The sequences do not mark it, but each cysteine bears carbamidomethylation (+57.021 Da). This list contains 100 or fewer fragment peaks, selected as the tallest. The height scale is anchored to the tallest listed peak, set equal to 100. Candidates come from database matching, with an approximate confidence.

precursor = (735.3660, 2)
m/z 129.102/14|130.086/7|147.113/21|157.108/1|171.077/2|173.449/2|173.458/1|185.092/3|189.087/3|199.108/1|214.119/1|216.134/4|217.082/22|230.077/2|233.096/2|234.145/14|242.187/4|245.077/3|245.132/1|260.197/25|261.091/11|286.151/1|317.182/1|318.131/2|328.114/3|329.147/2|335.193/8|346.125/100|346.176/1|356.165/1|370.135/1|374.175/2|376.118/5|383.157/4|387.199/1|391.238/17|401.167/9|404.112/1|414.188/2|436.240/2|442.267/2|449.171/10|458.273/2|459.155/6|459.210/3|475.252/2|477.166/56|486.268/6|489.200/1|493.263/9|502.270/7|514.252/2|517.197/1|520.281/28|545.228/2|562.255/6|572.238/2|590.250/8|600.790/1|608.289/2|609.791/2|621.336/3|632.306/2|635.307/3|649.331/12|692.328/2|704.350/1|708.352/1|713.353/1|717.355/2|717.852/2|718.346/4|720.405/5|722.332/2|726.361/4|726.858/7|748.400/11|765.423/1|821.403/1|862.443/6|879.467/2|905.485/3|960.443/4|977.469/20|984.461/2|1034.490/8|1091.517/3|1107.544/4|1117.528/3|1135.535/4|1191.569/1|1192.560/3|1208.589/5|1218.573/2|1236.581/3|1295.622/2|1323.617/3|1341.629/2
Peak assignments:
| m/z | ion |
|---|---|
| 147.113 | y1 |
| 234.145 | y2 |
| 335.193 | y3 |
| 436.240 | y4 |
| 493.263 | y5 |
| 608.289 | y6 |
| 722.332 | y7 |
| 821.403 | y8 |
| 984.461 | y9 |
| 286.151 | b2 |
| 387.199 | b3 |
| 486.268 | b4 |
| 649.331 | b5 |
| 748.400 | b6 |
| 862.443 | b7 |
| 977.469 | b8 |
| 1034.490 | b9 |
| 1135.535 | b10 |
| 1236.581 | b11 |
| 1323.617 | b12 |
| 129.102 | y1-H2O |
| 130.086 | y1-NH3 |
| 216.134 | y2-H2O |
| 317.182 | y3-H2O |
| 475.252 | y5-H2O |
| 1295.622 | y12-H2O |
| 632.306 | b5-NH3 |
| 960.443 | b8-NH3 |
| 1117.528 | b10-H2O |
| 1218.573 | b11-H2O |
| 609.791 | b11-H2O 2+ |
| 458.273 | a4 |
| 621.336 | a5 |
| 720.405 | a6 |
| 1107.544 | a10 |
| 1208.589 | a11 |
| 726.361 | p-H2O 2+ |
| 726.858 | p-NH3 2+ |
| 329.147 | int. VND |
ID: RETVYVNDGTTSK
Confidence: 99%
Could also be: none
Chemical formula: C61H100N18O24; Theoretical neutral mass: 1468.7158 Da; Explained intensity: 35%; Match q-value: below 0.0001; Species: Fusobacterium nucleatum

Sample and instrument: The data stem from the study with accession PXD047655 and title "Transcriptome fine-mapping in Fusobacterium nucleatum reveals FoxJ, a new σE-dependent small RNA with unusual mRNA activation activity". The sample derives from Fusobacterium nucleatum subsp. nucleatum ATCC 23726. Experimental condition: strain: ATCC 23726; material: cells; genome: NZ_CP028109.1. The sample was digested using trypsin. Spectra were acquired by HCD fragmentation; the instrument was Orbitrap Fusion.